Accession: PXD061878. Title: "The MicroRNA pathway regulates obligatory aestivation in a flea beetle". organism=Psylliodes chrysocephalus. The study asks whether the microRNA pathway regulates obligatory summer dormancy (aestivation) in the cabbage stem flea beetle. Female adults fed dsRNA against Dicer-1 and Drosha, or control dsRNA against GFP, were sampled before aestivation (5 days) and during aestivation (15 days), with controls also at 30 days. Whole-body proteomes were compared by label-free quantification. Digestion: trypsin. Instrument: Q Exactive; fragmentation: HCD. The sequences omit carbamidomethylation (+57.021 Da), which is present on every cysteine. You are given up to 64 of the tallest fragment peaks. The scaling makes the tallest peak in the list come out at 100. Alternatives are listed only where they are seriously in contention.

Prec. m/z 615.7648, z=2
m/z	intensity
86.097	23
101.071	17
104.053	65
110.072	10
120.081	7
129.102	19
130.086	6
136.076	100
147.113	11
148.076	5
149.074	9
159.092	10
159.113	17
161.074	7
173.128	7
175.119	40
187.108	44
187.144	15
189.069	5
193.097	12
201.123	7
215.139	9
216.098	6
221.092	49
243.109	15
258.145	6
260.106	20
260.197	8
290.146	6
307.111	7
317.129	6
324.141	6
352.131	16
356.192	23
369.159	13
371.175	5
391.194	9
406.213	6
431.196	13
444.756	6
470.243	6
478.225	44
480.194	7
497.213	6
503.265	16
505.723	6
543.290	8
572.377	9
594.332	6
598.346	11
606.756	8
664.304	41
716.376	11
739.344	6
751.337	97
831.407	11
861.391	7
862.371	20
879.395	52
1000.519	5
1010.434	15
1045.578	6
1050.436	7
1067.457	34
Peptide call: YGMQSWSTDR
Certainty: near certain
Alternative assignments: none in contention
Chemical formula: C52H75N15O18S
Mass error: +1.2 ppm
Share of listed intensity explained: 66%
Bonds covered: 9 of 9
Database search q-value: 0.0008
Protein: Glycoside hydrolase family protein 48 (PSYICH_LOCUS4914, A0A9P0CRY6)
Precursor neutral mass: 1229.515 Da
Labelled peaks:
Q immonium	101.071
M immonium	104.053
Y immonium	136.076
W immonium	159.092
int GM-CO	161.074
y1+	175.119
int GM	189.069
a2+	193.097
int QS	216.098
b2+	221.092
int MQ	260.106
y2+	290.146
int GMQ	317.129
a3+	324.141
b3+	352.131
y3+	391.194
y7-H2O++	431.196
y4+	478.225
b4+	480.194
y8-NH3++	497.213
y8++	505.723
prec-H2O++	606.756
y5+	664.304
y6+	751.337
y7-H2O+	861.391
y7-NH3+	862.371
y7+	879.395
y8+	1010.434
y9-NH3+	1050.436
y9+	1067.457